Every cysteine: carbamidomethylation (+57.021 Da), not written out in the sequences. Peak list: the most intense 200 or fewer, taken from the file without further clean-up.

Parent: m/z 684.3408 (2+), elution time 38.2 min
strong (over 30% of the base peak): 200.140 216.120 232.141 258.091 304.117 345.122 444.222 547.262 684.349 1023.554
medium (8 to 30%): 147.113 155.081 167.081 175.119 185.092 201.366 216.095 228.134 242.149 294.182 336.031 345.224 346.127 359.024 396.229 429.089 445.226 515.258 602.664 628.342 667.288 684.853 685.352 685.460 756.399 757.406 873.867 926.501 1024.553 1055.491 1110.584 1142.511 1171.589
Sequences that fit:
1) CPSPGLQLAPDGR 0.99
Mods: only the fixed ones
Theoretical neutral mass: 1366.6663 Da
Precursor mass error: +0.5 ppm
Intensity explained: 48%
Source protein: Nephronectin (NPNT, A0AAA9SAW4)
Location: 170-182
Measured neutral mass: 1366.667 Da
Stretches of unproven order: C1-P2, G5-L6, P10-D11
Matched peaks: y1 175.119; y2 232.141; y4 444.222; y5 515.258; y6 628.342; y7 756.399; y9 926.501; y10 1023.554; y11 1110.584; b2 258.091; b3 345.122; internal-PG 155.081; internal-PS-H2O 167.081; internal-PS 185.092; internal-LQ 242.149; b3 isotope 346.127; y4 isotope 445.226; y7 isotope 757.406; y10 isotope 1024.553

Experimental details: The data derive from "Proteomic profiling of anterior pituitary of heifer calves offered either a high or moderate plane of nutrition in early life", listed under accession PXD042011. Organism: Bos taurus. Recorded for this sample: material: anterior pituitary; time: 21 weeks of age. Protease used: trypsin. Precursors were fragmented using HCD; instrument: Q Exactive HF.